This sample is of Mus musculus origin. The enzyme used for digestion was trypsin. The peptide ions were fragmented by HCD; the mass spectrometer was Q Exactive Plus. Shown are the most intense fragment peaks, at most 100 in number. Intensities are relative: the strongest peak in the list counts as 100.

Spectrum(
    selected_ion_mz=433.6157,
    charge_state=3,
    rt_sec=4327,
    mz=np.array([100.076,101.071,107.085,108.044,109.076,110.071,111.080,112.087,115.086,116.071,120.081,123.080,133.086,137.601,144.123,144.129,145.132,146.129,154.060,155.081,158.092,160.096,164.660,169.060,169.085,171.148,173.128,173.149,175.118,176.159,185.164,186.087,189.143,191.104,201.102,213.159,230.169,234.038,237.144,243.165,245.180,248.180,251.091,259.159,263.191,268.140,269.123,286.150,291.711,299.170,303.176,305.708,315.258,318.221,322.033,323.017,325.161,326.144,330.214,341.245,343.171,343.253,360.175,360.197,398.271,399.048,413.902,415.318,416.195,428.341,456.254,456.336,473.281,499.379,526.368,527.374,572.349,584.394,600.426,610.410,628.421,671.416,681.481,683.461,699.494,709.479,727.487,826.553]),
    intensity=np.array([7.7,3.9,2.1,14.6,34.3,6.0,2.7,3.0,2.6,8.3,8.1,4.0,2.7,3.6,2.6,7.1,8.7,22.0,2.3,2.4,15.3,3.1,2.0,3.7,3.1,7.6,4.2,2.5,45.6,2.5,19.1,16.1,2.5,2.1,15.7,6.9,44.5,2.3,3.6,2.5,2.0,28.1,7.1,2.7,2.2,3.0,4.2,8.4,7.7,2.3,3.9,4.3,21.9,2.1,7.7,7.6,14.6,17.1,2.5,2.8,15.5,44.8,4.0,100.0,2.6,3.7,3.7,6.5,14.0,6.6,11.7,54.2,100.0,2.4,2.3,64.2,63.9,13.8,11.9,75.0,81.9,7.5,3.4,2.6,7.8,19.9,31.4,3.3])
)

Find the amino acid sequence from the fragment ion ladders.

Neutral precursor mass: 1297.825 Da, from m/z 433.6157 at charge 3+.

y ladder, read from the C-terminal end, beginning with water plus a proton (19.018):
y1 175.118: +156.100 = R
y2 303.176: +128.058 = Q
y3 360.197: +57.021 = G
y4 473.281: +113.084 = L/I
y5 572.349: +99.068 = V
y6 671.416: +99.067 = V
Whole peptide (MH+) minus the last y ion: 627.42 = a gap, left open

b ladder, starting at 1.007 for a proton, read from the N-terminus:
b1 343.253: +342.246 = L/I with the terminal +229.16
b2 456.336: +113.083 = L/I
b3 527.374: +71.038 = A
b4 628.421: +101.047 = T
b5 727.487: +99.066 = V
b6 826.553: +99.066 = V

The peptide comes out as [TMT6plex]-LLATVVIGQR, calculated mass 1297.828 Da. The masses do not tell L from I, so that choice is not read from the ladders.

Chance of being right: 0.99
Labelled peaks: 360.197 -> y3, 473.281 -> y4, 628.421 -> b4, 610.410 -> b4-H2O, 527.374 -> b3, 572.349 -> y5, 456.336 -> b2, 175.118 -> y1, 343.253 -> b1, 230.169 -> intact tag, 727.487 -> b5, 315.258 -> a1, 709.479 -> b5-H2O, 185.164 -> internal VI-CO, 186.087 -> internal GQ, 343.171 -> y3-NH3, 158.092 -> y1-NH3, 600.426 -> a4, 456.254 -> y4-NH3, 286.150 -> y2-NH3, 699.494 -> a5, 671.416 -> y6, 213.159 -> internal VI, 428.341 -> a2, 101.071 -> imm(Q), 303.176 -> y2, 237.144 -> y4²⁺, 826.553 -> b6, 112.087 -> imm(R-NH3), 499.379 -> a3, 299.170 -> internal IGQ